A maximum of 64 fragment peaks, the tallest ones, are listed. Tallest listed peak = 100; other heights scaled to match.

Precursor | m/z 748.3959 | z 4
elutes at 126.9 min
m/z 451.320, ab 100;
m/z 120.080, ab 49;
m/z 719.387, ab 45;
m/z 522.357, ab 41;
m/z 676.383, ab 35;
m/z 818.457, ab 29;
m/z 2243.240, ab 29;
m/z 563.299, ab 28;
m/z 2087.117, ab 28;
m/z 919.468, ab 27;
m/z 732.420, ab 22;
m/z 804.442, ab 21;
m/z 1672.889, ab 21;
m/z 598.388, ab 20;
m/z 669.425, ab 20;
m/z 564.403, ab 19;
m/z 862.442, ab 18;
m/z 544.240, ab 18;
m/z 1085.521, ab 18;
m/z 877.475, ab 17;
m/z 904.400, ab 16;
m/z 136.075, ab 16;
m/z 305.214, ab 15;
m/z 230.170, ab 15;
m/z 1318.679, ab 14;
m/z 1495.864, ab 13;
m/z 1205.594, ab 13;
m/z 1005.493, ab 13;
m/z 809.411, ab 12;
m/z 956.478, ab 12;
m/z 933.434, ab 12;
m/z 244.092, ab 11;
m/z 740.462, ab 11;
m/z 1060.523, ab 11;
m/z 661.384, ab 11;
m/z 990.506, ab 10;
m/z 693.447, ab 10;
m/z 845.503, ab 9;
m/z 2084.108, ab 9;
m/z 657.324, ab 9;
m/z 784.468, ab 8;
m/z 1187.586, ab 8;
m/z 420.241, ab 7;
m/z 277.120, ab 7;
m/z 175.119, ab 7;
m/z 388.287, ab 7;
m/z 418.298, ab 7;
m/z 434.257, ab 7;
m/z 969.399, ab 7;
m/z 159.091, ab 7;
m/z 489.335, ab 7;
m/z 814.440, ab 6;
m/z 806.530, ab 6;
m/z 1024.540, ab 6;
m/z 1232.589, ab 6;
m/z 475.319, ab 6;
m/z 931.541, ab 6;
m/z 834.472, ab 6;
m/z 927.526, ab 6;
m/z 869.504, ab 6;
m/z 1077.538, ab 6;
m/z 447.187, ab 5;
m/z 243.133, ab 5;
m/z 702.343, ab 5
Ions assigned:
451.320 → y1
522.357 → y2
669.425 → y3
740.462 → y4
869.504 → y5
1672.889 → y12
434.257 → b1
563.299 → b2
676.383 → b3
804.442 → b4
919.468 → b5
990.506 → b6
1077.538 → b7
1205.594 → b8
1318.679 → b9
1187.586 → b8-18
243.133 → internal EI
244.092 → internal QD
277.120 → internal FE
447.187 → internal PSFD
544.240 → internal PPSFD
657.324 → internal PPSFDL
120.080 → F immonium
305.214 → intact tag
Possible identities:
1) [TMTpro]-EEIQDASQLPPSFDLFEAFAK[TMTpro]	0.99
Formula: C125[13C]14H210N26[15N]4O42 | Precursor error: -0.8 ppm | Matched intensity: 49% | Bonds covered: 14 of 20 | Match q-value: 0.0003 | From protein: Histone-lysine N-methyltransferase SMYD3 (Smyd3, Q9CWR2) | Organism: Mus musculus

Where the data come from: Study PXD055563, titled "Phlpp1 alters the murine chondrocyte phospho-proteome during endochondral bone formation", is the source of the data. In terms of species, the sample is from Mus musculus. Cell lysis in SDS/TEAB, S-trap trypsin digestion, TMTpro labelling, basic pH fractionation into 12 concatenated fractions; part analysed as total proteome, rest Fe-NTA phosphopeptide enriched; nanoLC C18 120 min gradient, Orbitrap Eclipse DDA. Cleaved with trypsin.